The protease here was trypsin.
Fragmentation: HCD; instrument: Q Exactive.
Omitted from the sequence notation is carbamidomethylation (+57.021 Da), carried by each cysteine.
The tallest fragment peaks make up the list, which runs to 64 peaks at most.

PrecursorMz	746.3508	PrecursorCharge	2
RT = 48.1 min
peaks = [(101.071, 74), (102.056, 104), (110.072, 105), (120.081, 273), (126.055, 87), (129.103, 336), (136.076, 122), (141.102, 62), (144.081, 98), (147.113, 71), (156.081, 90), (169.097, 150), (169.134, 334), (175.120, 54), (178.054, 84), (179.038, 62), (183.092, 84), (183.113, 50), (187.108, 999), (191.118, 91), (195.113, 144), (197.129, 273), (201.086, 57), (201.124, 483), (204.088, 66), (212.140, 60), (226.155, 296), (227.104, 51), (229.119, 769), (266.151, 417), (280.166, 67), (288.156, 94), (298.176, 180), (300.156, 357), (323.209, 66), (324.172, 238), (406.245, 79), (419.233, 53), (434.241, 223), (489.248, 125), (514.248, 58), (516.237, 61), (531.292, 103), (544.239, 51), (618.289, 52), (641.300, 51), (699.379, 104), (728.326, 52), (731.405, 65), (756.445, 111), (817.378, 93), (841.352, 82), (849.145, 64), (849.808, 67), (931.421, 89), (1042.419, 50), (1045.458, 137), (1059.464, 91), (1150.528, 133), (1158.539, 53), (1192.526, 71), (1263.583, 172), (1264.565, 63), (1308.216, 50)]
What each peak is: y4 at 489.248; y5 +E at 618.289; y7 +AQ at 817.378; y8 +N at 931.421; y9 +N at 1045.458; y10 +F at 1192.526; y11 +A at 1263.583; b2 +VE at 229.119; b3 +A at 300.156; y2-H2O at 187.108; b5-NH3 at 544.239; b7-H2O at 728.326; a2 at 201.124; int EA at 201.086; Q immonium at 101.071; E immonium at 102.056; H immonium at 110.072; F immonium at 120.081
Possible peptides:
1) VEAFNNAQEHFVS - 0.99
PTMs: none
Mass error: +5.4 ppm
Bond coverage: 7 of 12
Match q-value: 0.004
Precursor neutral mass: 1490.687 Da
Peptide ends: one end was not made by the enzyme
Order not fixed by the main ion series: V1-E2, A7-Q8, H10-S13